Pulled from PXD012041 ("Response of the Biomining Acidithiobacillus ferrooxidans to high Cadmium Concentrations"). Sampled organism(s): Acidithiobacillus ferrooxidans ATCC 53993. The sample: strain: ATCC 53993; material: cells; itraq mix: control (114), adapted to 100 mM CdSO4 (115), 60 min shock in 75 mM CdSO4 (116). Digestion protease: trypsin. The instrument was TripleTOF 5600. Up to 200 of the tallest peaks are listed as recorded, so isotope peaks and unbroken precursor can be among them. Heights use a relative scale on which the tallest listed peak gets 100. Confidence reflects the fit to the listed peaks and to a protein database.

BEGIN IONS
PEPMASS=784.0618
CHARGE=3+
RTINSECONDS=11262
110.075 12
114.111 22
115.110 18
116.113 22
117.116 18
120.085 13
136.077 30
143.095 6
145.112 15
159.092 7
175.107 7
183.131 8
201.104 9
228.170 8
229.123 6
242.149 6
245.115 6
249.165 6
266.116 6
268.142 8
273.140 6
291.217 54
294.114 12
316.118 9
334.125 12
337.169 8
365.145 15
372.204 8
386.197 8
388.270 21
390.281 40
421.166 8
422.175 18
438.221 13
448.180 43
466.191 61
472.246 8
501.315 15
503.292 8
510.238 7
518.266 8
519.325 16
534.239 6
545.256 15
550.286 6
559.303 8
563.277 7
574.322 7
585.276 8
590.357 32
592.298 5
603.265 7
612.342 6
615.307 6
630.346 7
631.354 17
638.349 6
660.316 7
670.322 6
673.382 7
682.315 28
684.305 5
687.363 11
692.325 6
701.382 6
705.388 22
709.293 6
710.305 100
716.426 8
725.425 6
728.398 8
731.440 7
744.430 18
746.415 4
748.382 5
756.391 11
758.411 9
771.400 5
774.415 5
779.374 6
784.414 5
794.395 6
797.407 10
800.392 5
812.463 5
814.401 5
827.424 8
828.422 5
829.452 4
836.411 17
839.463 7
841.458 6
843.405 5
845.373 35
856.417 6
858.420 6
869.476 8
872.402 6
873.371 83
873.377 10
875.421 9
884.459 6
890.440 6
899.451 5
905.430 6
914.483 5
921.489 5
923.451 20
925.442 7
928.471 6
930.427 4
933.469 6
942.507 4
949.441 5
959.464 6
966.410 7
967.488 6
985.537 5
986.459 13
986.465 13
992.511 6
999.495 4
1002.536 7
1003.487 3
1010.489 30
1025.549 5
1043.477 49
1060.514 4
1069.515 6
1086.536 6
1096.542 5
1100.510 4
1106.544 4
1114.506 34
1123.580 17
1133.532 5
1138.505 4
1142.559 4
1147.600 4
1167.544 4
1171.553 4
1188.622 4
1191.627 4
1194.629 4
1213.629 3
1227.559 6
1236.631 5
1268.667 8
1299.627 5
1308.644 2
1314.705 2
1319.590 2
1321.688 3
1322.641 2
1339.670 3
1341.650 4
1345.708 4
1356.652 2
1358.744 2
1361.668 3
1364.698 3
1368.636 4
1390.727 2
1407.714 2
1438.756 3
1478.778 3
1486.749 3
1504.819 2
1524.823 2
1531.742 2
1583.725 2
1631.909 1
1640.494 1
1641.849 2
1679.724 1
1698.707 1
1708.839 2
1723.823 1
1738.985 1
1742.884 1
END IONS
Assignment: [iTRAQ4plex]-C[Methylthio]ATPFYLGALLSSMDAEVK[iTRAQ4plex]
Posterior probability: 0.99
Monoisotopic mass: 2349.1662 Da | Explained intensity: 43% | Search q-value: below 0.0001 | Measured neutral mass: 2349.164 Da
Annotated peaks: 114.111 = reporter, 115.110 = reporter, 116.113 = reporter, 117.116 = reporter, 136.077 = immonium Y, 242.149 = internal LGA, 266.116 = a1, 291.217 = y1, 365.145 = b2, 390.281 = y2, 448.180 = b3-H2O, 466.191 = b3, 501.315 = y3-H2O, 519.325 = y3, 590.357 = y4, 682.315 = a5, 705.388 = y5, 710.305 = b5, 845.373 = a6, 873.377 = b6, 923.451 = y7, 986.459 = b7, 1010.489 = y8, 1043.477 = b8, 1106.544 = y9-NH3, 1114.506 = b9, 1123.580 = y9, 1364.698 = y12